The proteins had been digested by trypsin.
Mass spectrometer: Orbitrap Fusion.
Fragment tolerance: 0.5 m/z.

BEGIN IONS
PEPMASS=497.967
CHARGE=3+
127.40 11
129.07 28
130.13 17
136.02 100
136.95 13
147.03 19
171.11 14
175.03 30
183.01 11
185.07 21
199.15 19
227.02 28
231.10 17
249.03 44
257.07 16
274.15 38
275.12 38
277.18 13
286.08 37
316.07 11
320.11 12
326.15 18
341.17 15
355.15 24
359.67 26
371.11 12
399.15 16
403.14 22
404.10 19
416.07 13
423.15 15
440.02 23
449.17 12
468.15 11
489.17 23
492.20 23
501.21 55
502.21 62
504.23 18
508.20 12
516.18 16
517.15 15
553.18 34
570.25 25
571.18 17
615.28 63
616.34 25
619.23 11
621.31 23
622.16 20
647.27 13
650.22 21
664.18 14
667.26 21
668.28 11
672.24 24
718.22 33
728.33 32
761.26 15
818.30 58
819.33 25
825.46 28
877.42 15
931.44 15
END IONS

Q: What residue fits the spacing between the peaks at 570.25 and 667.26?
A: Gap of 97.01 observed, consistent with residue mass 97.05 for proline (P).

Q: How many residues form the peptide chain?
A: It has 13 residues.

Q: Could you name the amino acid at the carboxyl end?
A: Arginine, i.e. R.

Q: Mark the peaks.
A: 175.03 y1, 274.15 y2, 403.14 y3, 502.21 y4, 615.28 y5, 728.33 y6, 825.46 y7, 341.17 b3, 171.11 b3²⁺, 570.25 b5, 286.08 b5²⁺, 667.26 b6, 877.42 b8, 257.07 y2-NH3, 553.18 b5-NH3, 492.20 prec-H2O³⁺, 616.34 y5 isotope, 668.28 b6 isotope

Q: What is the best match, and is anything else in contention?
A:
1) LKVDNPPLLVEVR, high

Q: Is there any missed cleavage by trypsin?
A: Cleavage did not occur after K2; the total is 1.

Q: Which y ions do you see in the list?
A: y1, y2, y3, y4, y5, y6 and y7.